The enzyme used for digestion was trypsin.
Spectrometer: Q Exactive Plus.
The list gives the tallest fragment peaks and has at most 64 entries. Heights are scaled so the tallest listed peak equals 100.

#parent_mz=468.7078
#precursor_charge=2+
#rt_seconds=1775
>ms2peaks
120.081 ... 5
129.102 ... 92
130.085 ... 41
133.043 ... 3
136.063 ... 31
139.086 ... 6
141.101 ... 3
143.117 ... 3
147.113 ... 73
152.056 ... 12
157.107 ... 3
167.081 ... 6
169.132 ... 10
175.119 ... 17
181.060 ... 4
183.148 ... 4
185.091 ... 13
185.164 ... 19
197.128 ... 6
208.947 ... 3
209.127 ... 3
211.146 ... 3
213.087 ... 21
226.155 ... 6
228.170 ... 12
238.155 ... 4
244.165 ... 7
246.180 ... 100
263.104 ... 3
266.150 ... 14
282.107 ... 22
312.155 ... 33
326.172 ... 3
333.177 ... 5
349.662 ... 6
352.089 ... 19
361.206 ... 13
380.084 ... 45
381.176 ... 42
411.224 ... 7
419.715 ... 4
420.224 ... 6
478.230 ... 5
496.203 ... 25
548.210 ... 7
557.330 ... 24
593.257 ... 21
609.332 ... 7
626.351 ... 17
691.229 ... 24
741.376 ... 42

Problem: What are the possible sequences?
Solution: PDS[+79.9663]PVDVK
Match probability: 0.99

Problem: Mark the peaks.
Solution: 246.180 is y2; 129.102 is y1-H2O; 147.113 is y1; 380.084 is b3; 741.376 is y7-H3PO4; 130.085 is y1-NH3; 312.155 is int(PVD); 691.229 is b6; 557.330 is y5; 282.107 is b3-H3PO4; 593.257 is b6-H3PO4; 213.087 is b2; 352.089 is a3; 626.351 is y6-H3PO4; 185.091 is a2; 361.206 is y3; 228.170 is y2-H2O; 169.132 is int(PV-CO); 411.224 is int(PVDV); 197.128 is int(PV); 478.230 is b5-H3PO4; 419.715 is precursor-H3PO4^2

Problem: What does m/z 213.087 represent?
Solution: You are looking at b2 at m/z 213.087, which corresponds to the first 2 residues (PD), charge 1+.

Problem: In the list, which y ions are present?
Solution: y1, y2, y3 and y5.

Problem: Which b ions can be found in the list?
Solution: b2, b3 and b6.